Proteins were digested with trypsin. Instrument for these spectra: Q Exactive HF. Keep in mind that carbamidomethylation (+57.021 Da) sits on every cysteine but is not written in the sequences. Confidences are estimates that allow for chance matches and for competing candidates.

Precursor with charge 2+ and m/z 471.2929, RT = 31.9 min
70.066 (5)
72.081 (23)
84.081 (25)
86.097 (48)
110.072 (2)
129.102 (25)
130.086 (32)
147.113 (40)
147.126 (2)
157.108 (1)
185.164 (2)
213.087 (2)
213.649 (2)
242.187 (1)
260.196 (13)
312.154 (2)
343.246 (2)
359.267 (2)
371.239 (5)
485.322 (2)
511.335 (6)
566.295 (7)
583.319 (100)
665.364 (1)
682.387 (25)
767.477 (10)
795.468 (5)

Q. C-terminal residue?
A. Lysine (K).

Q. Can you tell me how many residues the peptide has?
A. Residue count: 8.

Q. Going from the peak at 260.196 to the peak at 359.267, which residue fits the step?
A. The gap equals 99.071 and corresponds to valine (V), which has a residue mass of 99.068.

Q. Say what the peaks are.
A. Imm-P (70.07) | Imm-V (72.08) | Imm-K-NH3 (84.08) | Imm-L/I (86.10) | y1-H2O (129.10) | y1-NH3 (130.09) | y1 (147.11) | internal PD (213.09) | y2-H2O (242.19) | y2 (260.20) | internal PDV (312.15) | a3 (343.25) | y3 (359.27) | b3 (371.24) | b5-NH3 (566.30) | b5 (583.32) | b6-NH3 (665.36) | b6 (682.39) | a7 (767.48) | b7 (795.47)

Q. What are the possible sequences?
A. RTLPDVLK
How sure: 0.98

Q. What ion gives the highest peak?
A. The identity of the m/z 583.319 peak is b5: the first 5 residues (RTLPD), charge 1+.

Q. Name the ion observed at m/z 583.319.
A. The peak at m/z 583.319 is b5: the first 5 residues (RTLPD), charge 1+.